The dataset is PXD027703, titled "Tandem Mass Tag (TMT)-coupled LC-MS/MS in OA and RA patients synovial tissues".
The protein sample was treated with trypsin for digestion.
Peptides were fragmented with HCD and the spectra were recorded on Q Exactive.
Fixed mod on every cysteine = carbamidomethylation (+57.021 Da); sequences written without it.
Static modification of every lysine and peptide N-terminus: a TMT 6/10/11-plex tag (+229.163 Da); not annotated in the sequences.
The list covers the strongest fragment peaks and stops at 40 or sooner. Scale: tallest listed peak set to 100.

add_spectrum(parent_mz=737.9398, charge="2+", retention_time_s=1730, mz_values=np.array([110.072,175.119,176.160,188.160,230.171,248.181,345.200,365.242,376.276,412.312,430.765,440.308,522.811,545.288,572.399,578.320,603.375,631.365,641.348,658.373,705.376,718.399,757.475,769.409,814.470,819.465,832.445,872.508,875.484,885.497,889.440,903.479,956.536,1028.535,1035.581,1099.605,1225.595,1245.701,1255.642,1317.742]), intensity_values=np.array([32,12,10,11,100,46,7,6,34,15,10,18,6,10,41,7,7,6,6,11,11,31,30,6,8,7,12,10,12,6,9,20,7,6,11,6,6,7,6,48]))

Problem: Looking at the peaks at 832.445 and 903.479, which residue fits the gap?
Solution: The gap comes to 71.034. The residue that fits is alanine (A), residue mass 71.037.

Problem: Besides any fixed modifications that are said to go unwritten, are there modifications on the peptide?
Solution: Nope.

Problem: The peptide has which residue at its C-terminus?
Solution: K = lysine.

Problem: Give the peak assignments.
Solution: y1 (376.276), y3 (572.399), y6 (757.475), y7 (872.508), b2 (440.308), b3 (603.375), b4 (718.399), b6 (832.445), b7 (903.479), b9 (1099.605), a2 (412.312), a7 (875.484), tag ion (230.171)

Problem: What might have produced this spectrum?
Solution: PIYDGGAPVK
Match probability: 99%

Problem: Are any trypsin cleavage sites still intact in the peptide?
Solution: It has none.